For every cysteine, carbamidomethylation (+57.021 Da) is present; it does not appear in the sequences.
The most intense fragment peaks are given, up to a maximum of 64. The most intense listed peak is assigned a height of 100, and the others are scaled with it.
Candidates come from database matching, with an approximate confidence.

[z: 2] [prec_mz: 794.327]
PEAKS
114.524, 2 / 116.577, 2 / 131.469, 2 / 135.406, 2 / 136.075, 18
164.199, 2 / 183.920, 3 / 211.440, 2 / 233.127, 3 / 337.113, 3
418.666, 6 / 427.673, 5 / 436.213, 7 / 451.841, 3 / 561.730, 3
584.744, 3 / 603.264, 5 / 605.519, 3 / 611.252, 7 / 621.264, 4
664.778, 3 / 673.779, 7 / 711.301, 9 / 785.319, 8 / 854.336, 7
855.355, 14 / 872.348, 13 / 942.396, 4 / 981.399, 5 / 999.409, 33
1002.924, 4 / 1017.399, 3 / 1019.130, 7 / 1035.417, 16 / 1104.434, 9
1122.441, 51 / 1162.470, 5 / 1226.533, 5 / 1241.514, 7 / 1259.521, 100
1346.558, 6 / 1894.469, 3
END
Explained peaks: 561.730 = b10-NH3²⁺, 621.264 = y10-H2O²⁺, 785.319 = p-H2O²⁺, 981.399 = b8, 1122.441 = b10-NH3, 1241.514 = y10-H2O, 1259.521 = y10
Rank 1: EAQKCFCGSANCR
Probability: 60%
Observed mass: 1586.639 Da

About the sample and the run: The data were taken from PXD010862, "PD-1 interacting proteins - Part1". Taxonomy: Mus musculus. Experimental condition: material: CD4+ effector T cells; extract: Strep-Tactin affinity purification of PD-1 complexes. Digested with trypsin. Spectra were acquired on Orbitrap Fusion Lumos. Fragment m/z values are singly charged equivalents where a charge could be assigned, and as recorded otherwise.